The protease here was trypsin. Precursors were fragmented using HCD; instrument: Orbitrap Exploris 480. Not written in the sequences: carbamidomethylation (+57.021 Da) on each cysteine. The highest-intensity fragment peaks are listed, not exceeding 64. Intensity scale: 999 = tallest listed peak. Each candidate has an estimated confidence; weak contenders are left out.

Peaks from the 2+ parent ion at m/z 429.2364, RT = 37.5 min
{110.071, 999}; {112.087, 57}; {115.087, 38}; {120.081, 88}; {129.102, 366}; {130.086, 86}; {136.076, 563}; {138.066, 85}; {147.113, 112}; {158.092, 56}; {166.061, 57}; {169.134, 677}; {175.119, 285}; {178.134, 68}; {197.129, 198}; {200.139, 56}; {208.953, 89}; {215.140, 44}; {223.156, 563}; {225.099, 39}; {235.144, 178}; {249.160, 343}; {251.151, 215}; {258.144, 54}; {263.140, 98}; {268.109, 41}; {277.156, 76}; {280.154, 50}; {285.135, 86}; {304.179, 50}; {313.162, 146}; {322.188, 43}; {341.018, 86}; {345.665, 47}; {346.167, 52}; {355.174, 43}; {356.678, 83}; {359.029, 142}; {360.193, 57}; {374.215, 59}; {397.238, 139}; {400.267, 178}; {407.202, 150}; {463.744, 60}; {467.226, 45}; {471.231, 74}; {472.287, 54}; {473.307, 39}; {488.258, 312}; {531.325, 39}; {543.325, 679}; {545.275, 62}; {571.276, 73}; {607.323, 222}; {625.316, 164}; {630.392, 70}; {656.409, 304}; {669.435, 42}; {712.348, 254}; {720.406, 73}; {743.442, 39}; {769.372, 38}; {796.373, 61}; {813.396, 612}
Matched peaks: y1 (175.119), y5 (607.323), y6 (720.406), b2 (251.151), b3 (322.188), y1-NH3 (158.092), y4-CH4SO (472.287), y5-CH4SO (543.325), y6-CH4SO (656.409), b3-H2O (304.179), a2 (223.156), parent-CH4SO++ (397.238), H immonium (110.071), R-NH3 immonium (112.087)
Assignment: HIALTM[+15.9949]R (95%)
Mods: oxidation on M6
Chemical formula: C36H64N12O10S
Theoretical neutral mass: 856.4589 Da
Share of listed intensity explained: 36%
Precursor neutral mass: 856.458 Da